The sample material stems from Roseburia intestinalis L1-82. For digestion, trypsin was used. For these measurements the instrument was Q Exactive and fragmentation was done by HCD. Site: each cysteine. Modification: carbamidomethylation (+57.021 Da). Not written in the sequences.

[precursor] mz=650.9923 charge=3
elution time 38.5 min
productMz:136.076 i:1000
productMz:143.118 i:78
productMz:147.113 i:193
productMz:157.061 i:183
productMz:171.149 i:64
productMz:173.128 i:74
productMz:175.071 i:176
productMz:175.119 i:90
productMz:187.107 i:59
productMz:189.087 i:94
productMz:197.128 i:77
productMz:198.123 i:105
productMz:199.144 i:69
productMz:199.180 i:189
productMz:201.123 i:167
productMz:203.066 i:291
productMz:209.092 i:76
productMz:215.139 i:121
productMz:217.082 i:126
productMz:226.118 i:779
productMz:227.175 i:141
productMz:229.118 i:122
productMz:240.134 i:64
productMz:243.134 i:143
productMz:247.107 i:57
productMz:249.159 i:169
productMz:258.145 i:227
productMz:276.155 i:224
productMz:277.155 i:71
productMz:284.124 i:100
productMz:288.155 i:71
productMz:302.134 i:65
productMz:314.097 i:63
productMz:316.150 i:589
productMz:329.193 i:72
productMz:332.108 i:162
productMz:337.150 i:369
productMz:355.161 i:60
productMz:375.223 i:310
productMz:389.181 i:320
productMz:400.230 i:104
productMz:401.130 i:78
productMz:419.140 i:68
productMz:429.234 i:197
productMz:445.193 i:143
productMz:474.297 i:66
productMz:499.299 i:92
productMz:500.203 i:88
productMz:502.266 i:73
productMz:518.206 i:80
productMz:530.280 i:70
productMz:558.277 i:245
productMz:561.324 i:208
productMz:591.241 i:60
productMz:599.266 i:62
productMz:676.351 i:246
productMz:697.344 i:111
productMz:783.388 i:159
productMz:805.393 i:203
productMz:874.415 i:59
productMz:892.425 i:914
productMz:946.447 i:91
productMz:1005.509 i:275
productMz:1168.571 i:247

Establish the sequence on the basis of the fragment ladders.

The precursor sits at m/z 650.9923 with charge 3+, so the neutral mass is 1949.955 Da.

y fragments, read from the C-terminus, starting with one water and one proton (19.018):
y1 147.113: +128.095 = K
y2 276.155: +129.042 = E
y3 375.223: +99.068 = V
y4 474.297: +99.074 = V
y5 561.324: +87.027 = S
y6 676.351: +115.027 = D
y7 805.393: +129.042 = E
y8 892.425: +87.032 = S
y9 1005.509: +113.084 = L/I
y10 1168.571: +163.062 = Y
From the end of the y ladder to the whole peptide (MH+): 782.39 = a gap, left open

From a start of one proton (1.007), the b ions read from the N-terminal end:
b2 203.066: +202.059 = possibly A + M, or D + S (order not shown)
b3 316.150: +113.084 = L/I
b4 429.234: +113.084 = L/I
b5 558.277: +129.043 = E
b7 783.388: +225.111 = possibly P + Q (order not shown)
b8 946.447: +163.059 = Y

Result: [202.059 Da]LLE[225.111 Da]YLSEDSVVEK, incomplete where a mass is shown. L stands for leucine or isoleucine, which have the same mass.

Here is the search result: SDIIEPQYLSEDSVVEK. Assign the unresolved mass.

SD accounts for the 202.059 gap (calc. 202.059).
PQ accounts for the 225.111 gap (calc. 225.111).
Whole peptide: calculated 1949.947 Da, measured 1949.955.

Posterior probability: 99%
Peak annotations:
136.076,immonium Y
147.113,y1
171.149,internal VV-CO
173.128,internal LS-CO
175.071,a2
187.107,internal SV
189.087,internal SE-CO
198.123,internal PQ-CO
199.144,internal VV
199.180,internal II-CO
201.123,internal LS
203.066,b2
215.139,internal IE-CO
217.082,internal SE
226.118,internal PQ
227.175,internal II
229.118,internal DI
243.134,internal IE
249.159,internal YL-CO
258.145,y2-H2O
276.155,y2
277.155,internal YL
284.124,internal DSV-H2O
288.155,a3
302.134,internal DSV
314.097,internal SED-H2O
316.150,b3
332.108,internal SED
337.150,internal EPQ-H2O
355.161,internal EPQ
375.223,y3
389.181,internal PQY
419.140,internal SEDS
429.234,b4
445.193,internal LSED
474.297,y4
502.266,internal PQYL
530.280,a5
558.277,b5
561.324,y5
676.351,y6
697.344,y12^2
783.388,b7
805.393,y7
874.415,y8-H2O
892.425,y8
946.447,b8
1005.509,y9
1168.571,y10